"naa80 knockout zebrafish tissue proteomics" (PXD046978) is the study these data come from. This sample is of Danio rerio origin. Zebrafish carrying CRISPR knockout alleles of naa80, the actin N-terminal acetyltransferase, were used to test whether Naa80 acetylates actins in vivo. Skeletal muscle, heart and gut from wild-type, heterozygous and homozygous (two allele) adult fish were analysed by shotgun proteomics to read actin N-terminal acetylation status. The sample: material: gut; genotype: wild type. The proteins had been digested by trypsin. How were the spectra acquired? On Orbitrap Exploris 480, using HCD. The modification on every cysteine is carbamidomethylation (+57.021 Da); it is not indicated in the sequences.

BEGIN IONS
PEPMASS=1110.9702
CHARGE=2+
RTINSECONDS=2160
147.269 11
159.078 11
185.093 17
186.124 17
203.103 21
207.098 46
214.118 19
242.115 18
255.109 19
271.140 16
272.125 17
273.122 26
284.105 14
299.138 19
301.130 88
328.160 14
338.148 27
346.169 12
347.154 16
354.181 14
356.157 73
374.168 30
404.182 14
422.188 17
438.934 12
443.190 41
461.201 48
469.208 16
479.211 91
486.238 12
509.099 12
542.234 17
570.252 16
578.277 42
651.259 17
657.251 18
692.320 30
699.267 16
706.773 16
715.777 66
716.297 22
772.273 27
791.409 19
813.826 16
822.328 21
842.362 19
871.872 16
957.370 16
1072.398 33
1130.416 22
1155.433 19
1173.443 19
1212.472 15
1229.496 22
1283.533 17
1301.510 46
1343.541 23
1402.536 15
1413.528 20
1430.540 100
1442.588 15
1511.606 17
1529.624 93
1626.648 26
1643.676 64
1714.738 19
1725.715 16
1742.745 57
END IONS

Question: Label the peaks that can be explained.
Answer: int. GT at 159.078 | int. TT-18 at 185.093 | int. VN-28 at 186.124 | int. TT at 203.103 | y2 at 207.098 | int. VN at 214.118 | int. NVG at 271.140 | int. GGGT at 273.122 | b2 at 301.130 | int. NVGG at 328.160 | y4-18 at 347.154 | y5-18 at 404.182 | y5 at 422.188 | y6-18 at 461.201 | y6 at 479.211 | y7 at 578.277 | b11^2 at 651.259 | int. PTNNDD at 657.251 | y8 at 692.320 | b12-18^2 at 706.773 | b12^2 at 715.777 | b14-17^2 at 813.826 | b14^2 at 822.328 | b15^2 at 871.872 | b8 at 957.370 | b9 at 1072.398 | b10-18 at 1155.433 | b10 at 1173.443 | b11 at 1301.510 | b12-17 at 1413.528 | b12 at 1430.540 | b13-18 at 1511.606 | b13 at 1529.624 | b14-17 at 1626.648 | b14 at 1643.676 | a15 at 1714.738 | b15-17 at 1725.715 | b15 at 1742.745

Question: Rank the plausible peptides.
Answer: YHPTNNDDDTQEVNVGGGTTS, probability 99%

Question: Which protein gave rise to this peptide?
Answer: Fibronectin (fn1b, A2CEW3), residues 1398 to 1418.

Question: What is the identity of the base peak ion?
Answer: You are looking at b12 at m/z 1430.540, which corresponds to the first 12 residues (YHPTNNDDDTQE), charge 1+.

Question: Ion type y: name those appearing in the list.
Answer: y2, y5, y6, y7 and y8.